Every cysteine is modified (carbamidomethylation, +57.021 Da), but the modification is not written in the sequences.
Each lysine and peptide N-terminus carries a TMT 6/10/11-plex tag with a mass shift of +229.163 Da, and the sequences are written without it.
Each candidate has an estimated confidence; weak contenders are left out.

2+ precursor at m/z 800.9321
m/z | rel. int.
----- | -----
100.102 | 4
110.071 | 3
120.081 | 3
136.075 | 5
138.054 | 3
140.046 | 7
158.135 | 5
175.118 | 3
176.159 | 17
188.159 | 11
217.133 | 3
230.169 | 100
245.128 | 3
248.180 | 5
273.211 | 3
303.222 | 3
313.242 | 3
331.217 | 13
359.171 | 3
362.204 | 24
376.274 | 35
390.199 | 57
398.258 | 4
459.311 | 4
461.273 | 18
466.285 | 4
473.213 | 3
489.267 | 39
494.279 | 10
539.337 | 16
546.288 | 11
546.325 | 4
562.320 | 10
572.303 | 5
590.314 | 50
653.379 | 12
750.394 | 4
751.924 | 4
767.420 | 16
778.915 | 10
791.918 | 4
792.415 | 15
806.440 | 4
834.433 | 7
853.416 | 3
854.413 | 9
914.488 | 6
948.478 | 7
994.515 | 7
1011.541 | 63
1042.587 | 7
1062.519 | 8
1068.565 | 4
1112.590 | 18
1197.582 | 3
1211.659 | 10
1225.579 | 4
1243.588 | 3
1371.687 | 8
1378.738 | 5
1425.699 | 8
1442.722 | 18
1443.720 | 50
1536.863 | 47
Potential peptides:
- CVTPFNNYK, 99%
Molecular formula: C67[13C]8H115N15[15N]2O19S; Error: +0.7 ppm; Matched intensity: 66%; Bond coverage: 8 of 8; Species: Nematostella vectensis; Order not fixed by the main ion series: none
Identified fragments: 120.081 = imm. F, 136.075 = imm. Y, 217.133 = internal PF-CO, 230.169 = cleaved tag, 245.128 = internal PF, 359.171 = internal PFN, 362.204 = a1, 376.274 = y1, 390.199 = b1, 461.273 = a2, 473.213 = internal PFNN, 489.267 = b2, 539.337 = y2, 562.320 = a3, 572.303 = b3-H2O, 590.314 = b3, 653.379 = y3, 750.394 = y4-NH3, 767.420 = y4, 791.918 = prec-H2O++, 792.415 = prec-NH3++, 806.440 = a5, 834.433 = b5, 914.488 = y5, 948.478 = b6, 994.515 = y6-NH3, 1011.541 = y6, 1062.519 = b7, 1112.590 = y7, 1197.582 = a8, 1211.659 = y8, 1225.579 = b8

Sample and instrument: The biological source of the sample is Nematostella vectensis. Sample conditions: material: decellularized mesoglea (extracellular matrix). Enzyme used for proteolysis: trypsin. Spectra from Q Exactive.